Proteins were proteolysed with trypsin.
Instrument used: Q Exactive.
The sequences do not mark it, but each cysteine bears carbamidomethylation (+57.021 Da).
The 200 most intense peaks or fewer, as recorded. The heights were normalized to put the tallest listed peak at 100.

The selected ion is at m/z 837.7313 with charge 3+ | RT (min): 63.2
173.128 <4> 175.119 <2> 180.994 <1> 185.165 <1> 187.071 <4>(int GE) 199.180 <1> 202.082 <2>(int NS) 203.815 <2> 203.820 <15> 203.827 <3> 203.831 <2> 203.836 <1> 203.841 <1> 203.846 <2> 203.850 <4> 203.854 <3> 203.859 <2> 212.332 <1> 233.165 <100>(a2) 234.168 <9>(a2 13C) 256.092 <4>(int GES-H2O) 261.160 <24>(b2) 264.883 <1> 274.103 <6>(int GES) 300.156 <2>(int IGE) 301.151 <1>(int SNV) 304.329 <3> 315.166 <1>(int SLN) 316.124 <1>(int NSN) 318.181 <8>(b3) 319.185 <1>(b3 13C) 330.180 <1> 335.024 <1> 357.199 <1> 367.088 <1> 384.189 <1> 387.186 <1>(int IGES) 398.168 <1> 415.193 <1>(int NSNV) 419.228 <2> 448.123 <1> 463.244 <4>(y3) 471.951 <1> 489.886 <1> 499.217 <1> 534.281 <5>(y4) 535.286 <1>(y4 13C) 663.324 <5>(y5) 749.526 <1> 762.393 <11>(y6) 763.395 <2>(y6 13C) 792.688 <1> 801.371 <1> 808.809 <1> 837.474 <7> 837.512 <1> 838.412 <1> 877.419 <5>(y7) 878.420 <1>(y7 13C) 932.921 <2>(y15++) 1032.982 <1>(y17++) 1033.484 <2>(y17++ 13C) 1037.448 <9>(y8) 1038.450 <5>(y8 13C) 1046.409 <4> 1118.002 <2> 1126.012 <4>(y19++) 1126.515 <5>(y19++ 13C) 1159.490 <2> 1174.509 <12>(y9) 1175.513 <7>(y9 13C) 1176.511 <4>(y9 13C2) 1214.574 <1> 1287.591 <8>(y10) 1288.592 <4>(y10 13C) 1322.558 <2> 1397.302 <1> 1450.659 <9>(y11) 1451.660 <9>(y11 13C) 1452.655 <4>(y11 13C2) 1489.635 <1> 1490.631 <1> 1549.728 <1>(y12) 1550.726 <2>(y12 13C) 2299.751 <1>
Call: FIGESLNSNVYLHCDVEACRK
Est. probability: 99%
Alternative assignments: none in contention
Molecular formula: C107H167N31O35S2
Calculated mass: 2510.1682 Da
Error: +1.5 ppm
Explained intensity: 76%
Bond coverage: 14 of 20
Neutral mass: 2510.172 Da
Stretches of unproven order: F1-I2, S5-L6, N7-N9, C19-K21